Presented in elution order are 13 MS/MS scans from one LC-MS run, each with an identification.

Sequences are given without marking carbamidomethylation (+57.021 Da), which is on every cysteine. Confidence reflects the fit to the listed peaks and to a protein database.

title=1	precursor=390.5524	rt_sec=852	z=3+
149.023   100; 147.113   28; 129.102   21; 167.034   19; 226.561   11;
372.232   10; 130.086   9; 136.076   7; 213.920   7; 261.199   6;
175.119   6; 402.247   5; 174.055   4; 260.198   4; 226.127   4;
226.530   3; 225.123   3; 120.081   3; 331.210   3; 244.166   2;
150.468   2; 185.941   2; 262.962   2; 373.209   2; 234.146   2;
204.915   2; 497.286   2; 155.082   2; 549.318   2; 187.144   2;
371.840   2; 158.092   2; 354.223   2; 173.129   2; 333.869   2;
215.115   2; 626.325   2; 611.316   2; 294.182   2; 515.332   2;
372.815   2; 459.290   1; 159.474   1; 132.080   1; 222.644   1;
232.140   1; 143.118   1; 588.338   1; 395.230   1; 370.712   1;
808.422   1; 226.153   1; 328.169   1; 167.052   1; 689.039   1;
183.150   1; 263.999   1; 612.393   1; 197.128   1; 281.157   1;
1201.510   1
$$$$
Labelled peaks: {"175.12": "y1 +R", "232.14": "y2 +G", "331.21": "y3 +V", "402.25": "y4 +A", "515.33": "y5 +L", "612.39": "y6 +P", "215.12": "b3++ +YKH", "328.17": "b5++ +EP", "158.09": "y1-NH3", "136.08": "imm Y"}
Peptide call: YKHEPLAVGR
Match probability: 0.90
Modified residues: none
Calculated monoisotopic mass: 1168.6353 Da
Backbone bonds with an ion: 7 of 9
Observed mass: 1168.635 Da

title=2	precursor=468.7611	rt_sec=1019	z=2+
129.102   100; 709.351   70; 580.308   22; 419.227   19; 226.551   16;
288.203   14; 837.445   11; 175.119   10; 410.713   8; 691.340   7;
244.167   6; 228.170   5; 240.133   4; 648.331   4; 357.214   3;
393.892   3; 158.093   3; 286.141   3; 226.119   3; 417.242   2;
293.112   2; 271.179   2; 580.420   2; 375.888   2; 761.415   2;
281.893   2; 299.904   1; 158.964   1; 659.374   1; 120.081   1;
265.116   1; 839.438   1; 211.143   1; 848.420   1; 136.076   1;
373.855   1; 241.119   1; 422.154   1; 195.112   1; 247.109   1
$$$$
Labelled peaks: {"175.12": "y1 +R", "288.20": "y2 +L", "417.24": "y3 +E", "580.31": "y4 +Y", "709.35": "y5 +E", "837.45": "y6 +K", "419.23": "y6++", "228.17": "b2 +VK", "357.21": "b3 +E", "158.09": "y1-NH3", "271.18": "y2-NH3", "691.34": "y5-H2O", "410.71": "y6-NH3++", "211.14": "b2-NH3", "265.12": "int(EY-CO)", "293.11": "int(EY)", "422.15": "int(EYE)", "136.08": "imm Y"}
Peptide call: VKEYELR
Match probability: 0.99
Modified residues: none
Calculated monoisotopic mass: 935.5076 Da
Backbone bonds with an ion: 6 of 6
Observed mass: 935.508 Da

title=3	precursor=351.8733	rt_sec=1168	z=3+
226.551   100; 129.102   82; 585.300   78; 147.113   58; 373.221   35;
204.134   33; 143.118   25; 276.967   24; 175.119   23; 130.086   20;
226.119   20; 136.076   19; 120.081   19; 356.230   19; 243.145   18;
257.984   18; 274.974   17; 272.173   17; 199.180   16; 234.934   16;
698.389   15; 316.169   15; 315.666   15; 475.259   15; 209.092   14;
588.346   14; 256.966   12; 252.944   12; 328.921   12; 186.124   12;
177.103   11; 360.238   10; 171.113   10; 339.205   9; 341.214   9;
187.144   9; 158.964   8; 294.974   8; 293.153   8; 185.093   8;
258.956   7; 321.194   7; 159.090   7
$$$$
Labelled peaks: {"175.12": "y1 +R", "272.17": "y2 +P", "373.22": "y3 +T", "585.30": "y5 +PD", "293.15": "y5++", "698.39": "y6 +L", "356.23": "b3 +LNK", "339.21": "b3-NH3"}
Peptide call: LNKLPDTPR
Match probability: 0.99
Modified residues: none
Calculated monoisotopic mass: 1052.5978 Da
Backbone bonds with an ion: 5 of 8
Observed mass: 1052.598 Da

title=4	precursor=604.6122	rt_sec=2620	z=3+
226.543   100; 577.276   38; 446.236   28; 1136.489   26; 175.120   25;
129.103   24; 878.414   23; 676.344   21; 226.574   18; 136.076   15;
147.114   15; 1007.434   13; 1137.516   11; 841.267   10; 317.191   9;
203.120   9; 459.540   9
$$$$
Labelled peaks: {"175.12": "y1 +R", "317.19": "y3 +AA", "446.24": "y4 +E", "577.28": "y5 +M", "676.34": "b6", "878.41": "b8 +SD", "1007.43": "b9 +E", "1136.49": "b10 +E", "136.08": "imm Y"}
Peptide call: YGRLDASDEEVMEAAR
Match probability: 0.99
Modified residues: none
Calculated monoisotopic mass: 1810.8156 Da
Backbone bonds with an ion: 8 of 15
Observed mass: 1810.815 Da

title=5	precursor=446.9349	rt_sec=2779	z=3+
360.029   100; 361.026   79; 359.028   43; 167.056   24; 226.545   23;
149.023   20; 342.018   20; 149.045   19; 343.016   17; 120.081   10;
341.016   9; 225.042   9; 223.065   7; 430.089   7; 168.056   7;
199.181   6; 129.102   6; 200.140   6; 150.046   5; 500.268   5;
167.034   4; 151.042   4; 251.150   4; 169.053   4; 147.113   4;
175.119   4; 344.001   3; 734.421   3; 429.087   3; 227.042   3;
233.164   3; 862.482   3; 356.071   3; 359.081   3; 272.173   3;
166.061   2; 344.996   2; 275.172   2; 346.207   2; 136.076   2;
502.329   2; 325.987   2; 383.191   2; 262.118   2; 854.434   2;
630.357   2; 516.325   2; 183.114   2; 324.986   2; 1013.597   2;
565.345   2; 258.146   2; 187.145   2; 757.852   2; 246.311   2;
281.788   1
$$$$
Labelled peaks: {"147.11": "y1 +K", "275.17": "y2 +Q", "346.21": "y3 +A", "734.42": "y7", "862.48": "y8 +Q", "500.27": "y9++ +H", "129.10": "y1-H2O", "258.15": "y2-NH3", "199.18": "a2", "120.08": "imm F"}
Peptide call: LLLHQAGFLAQK
Match probability: 0.90
Modified residues: none
Calculated monoisotopic mass: 1337.7820 Da
Backbone bonds with an ion: 6 of 11
Observed mass: 1337.783 Da

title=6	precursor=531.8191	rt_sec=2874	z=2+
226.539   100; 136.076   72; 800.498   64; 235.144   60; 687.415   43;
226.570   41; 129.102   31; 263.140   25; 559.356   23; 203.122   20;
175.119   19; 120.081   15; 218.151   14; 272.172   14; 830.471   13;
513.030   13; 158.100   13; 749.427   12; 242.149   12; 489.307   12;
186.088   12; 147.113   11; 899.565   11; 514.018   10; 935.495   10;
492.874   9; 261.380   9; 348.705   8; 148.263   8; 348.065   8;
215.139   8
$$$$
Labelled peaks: {"175.12": "y1 +R", "559.36": "y5", "687.42": "y6 +Q", "800.50": "y7 +I", "899.57": "y8 +V", "263.14": "b2 +YV", "235.14": "a2", "215.14": "int(TI)", "242.15": "int(IQ)", "136.08": "imm Y"}
Peptide call: YVIQATIVR
Match probability: 0.99
Modified residues: none
Calculated monoisotopic mass: 1061.6233 Da
Backbone bonds with an ion: 5 of 8
Observed mass: 1061.624 Da

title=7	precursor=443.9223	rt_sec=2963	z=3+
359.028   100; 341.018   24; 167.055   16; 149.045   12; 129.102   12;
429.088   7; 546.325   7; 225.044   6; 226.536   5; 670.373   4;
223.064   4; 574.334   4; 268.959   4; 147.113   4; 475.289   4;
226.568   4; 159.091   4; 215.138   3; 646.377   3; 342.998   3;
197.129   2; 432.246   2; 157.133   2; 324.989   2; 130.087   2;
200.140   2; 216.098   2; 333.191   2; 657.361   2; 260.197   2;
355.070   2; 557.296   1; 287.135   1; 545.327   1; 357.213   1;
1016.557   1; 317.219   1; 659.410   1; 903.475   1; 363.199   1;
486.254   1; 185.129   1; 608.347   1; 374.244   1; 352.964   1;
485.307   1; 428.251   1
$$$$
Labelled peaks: {"147.11": "y1 +K", "333.19": "y2 +W", "574.33": "y5 +GAL", "485.31": "b5", "657.36": "b7 +DG", "129.10": "y1-H2O", "130.09": "y1-NH3", "159.09": "imm W"}
Peptide call: KTIAADGVGALWK
Match probability: 0.90
Modified residues: none
Calculated monoisotopic mass: 1328.7452 Da
Backbone bonds with an ion: 5 of 12
Observed mass: 1328.745 Da
Apparently also in the isolation window: LAKLDELATNLK, charge 3, m/z 443.60; its peaks: b2 185.13, y2 260.20, y4 475.29, y5 546.33, y6 659.41, b6 670.37, y8 903.48, y9 1016.56

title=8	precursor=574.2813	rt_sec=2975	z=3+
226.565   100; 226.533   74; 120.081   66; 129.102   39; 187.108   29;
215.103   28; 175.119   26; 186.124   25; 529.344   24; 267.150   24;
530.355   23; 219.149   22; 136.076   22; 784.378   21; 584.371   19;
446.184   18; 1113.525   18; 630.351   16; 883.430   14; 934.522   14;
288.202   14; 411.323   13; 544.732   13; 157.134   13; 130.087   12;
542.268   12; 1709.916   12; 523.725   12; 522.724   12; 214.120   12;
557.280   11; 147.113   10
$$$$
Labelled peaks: {"147.11": "y1 +K", "542.27": "y5", "784.38": "y7 +NQ", "883.43": "y8 +V", "1113.53": "y10 +TE", "215.10": "b2 +VD", "129.10": "y1-H2O", "130.09": "y1-NH3", "187.11": "a2", "120.08": "imm F"}
Peptide call: VDVFFTEVNQSGHNK
Match probability: 0.90
Modified residues: none
Calculated monoisotopic mass: 1719.8216 Da
Backbone bonds with an ion: 6 of 14
Observed mass: 1719.822 Da

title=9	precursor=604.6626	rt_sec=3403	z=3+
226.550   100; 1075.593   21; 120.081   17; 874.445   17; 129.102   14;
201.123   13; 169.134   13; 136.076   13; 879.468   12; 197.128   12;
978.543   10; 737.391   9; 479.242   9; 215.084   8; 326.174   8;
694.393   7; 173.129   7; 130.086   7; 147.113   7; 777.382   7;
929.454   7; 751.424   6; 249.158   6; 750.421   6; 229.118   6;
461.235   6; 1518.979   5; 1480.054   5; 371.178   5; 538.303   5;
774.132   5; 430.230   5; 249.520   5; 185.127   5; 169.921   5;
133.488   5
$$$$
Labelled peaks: {"147.11": "y1 +K", "879.47": "y7", "978.54": "y8 +V", "1075.59": "y9 +P", "538.30": "y9++", "737.39": "b8", "129.10": "y1-H2O", "130.09": "y1-NH3", "326.17": "int(DPL)", "136.08": "imm Y"}
Peptide call: LGTAVTGHPVLYMDPLK
Match probability: 0.90
Modified residues: none
Calculated monoisotopic mass: 1810.9651 Da
Backbone bonds with an ion: 4 of 16
Observed mass: 1810.966 Da

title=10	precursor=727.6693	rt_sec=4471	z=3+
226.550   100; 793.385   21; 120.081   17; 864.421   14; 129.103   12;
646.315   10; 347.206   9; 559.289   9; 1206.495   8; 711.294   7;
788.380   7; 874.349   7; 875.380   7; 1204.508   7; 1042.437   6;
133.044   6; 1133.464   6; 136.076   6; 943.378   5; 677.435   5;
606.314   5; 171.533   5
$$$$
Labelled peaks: {"347.21": "y3 +ATR", "559.29": "y5 +PD", "646.32": "y6 +S", "793.39": "y7 +F", "864.42": "y8 +A", "711.29": "b6", "874.35": "b7 +Y", "1133.46": "b9 +VC", "1204.51": "b10 +A", "120.08": "imm F", "133.04": "imm C(cam)", "136.08": "imm Y"}
Peptide call: DIEHTDYVCALAFSPDATR
Match probability: 0.99
Modified residues: only the fixed ones
Calculated monoisotopic mass: 2179.9844 Da
Backbone bonds with an ion: 9 of 18
Observed mass: 2179.986 Da

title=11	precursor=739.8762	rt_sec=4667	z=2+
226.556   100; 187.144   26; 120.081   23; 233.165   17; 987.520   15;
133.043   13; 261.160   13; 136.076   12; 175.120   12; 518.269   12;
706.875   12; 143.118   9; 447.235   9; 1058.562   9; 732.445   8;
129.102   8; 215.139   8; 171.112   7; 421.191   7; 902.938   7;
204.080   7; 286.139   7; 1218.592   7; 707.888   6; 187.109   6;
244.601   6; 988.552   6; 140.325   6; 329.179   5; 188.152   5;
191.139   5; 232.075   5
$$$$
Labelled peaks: {"447.24": "y3 +WNK", "518.27": "y4 +A", "987.52": "y9", "1058.56": "y10 +A", "261.16": "b2 +IF", "421.19": "b3 +C", "1218.59": "b11", "129.10": "y1-H2O", "233.17": "a2", "120.08": "imm F", "133.04": "imm C(cam)"}
Peptide call: IFCAGADLIAWNK
Match probability: 0.99
Modified residues: only the fixed ones
Calculated monoisotopic mass: 1477.7388 Da
Backbone bonds with an ion: 6 of 12
Observed mass: 1477.738 Da

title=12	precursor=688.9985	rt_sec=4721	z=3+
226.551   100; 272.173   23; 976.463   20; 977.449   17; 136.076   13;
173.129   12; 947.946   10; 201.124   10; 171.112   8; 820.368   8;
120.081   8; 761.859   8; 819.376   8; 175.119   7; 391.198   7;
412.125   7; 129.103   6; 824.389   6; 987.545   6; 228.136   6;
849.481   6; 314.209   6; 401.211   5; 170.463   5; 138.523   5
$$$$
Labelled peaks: {"175.12": "y1 +R", "272.17": "y2 +P", "401.21": "y3 +E", "761.86": "y12++", "819.38": "y13++ +D", "947.95": "y16++ +GSL", "976.46": "y17++ +G", "171.11": "b2 +LG", "228.14": "b3 +G", "824.39": "b15-NH3++", "120.08": "imm F"}
Peptide call: LGGSLDWDRVAFTMDEPR
Match probability: 0.90
Modified residues: none
Calculated monoisotopic mass: 2063.9735 Da
Backbone bonds with an ion: 8 of 17
Observed mass: 2063.974 Da

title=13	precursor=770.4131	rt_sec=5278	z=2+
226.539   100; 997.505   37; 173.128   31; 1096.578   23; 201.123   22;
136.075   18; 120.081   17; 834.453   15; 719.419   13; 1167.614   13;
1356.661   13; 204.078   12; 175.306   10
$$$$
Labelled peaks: {"719.42": "y6", "834.45": "y7 +D", "997.51": "y8 +Y", "1096.58": "y9 +V", "1167.61": "y10 +A", "201.12": "b2 +TV", "173.13": "a2", "120.08": "imm F", "136.08": "imm Y"}
Peptide call: TVTAAVYDAVLNFR
Match probability: 0.90
Modified residues: none
Calculated monoisotopic mass: 1538.8093 Da
Backbone bonds with an ion: 6 of 13
Observed mass: 1538.812 Da

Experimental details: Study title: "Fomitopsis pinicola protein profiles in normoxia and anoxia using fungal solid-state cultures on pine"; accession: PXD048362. Organism(s): Fomitopsis pinicola. Digestion enzyme: trypsin. Acquisition instrument: Orbitrap Exploris 480.